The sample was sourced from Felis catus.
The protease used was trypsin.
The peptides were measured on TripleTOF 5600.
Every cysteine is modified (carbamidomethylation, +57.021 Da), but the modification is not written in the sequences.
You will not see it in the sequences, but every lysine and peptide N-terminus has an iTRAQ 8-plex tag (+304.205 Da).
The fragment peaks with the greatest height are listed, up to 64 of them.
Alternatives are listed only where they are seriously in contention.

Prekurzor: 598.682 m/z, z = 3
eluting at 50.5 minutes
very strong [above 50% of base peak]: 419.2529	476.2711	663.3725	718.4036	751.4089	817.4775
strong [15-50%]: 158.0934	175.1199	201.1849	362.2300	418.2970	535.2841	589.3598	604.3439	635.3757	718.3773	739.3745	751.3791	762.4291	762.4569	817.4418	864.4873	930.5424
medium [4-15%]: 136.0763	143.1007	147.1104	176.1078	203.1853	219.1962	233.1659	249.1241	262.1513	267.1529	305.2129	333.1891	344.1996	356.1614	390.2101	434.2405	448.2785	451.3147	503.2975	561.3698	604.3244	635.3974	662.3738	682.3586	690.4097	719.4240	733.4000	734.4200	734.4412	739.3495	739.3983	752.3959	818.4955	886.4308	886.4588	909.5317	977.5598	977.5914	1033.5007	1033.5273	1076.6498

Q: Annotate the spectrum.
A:
b4: 718.4036
b2: 476.2711
y6: 751.4089
b5: 817.4775
y5: 604.3439
b3: 589.3598
y1: 175.1199
b1: 362.2300
y7: 864.4873
b6: 930.5424
y1-NH3: 158.0934
y4: 503.2975
cleaved tag: 305.2129
a4: 690.4097
a3: 561.3698
y8: 977.5914
y3: 390.2101
y6-H2O: 733.4000
y2: 262.1513
a2: 448.2785
FT internal: 249.1241
y9: 1076.6498

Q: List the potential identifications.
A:
1. GNLEVLLFTIQSR: 99%

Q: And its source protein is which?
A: Spectrin beta chain (SPTB, A0ABI8ABE0), residues 360 to 372.

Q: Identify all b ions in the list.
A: b1, b2, b3, b4, b5 and b6.

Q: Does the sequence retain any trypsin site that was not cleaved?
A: Missed sites: 0.

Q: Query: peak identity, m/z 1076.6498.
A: m/z 1076.6498 is labelled y9, which refers to the last 9 residues (VLLFTIQSR), charge 1+.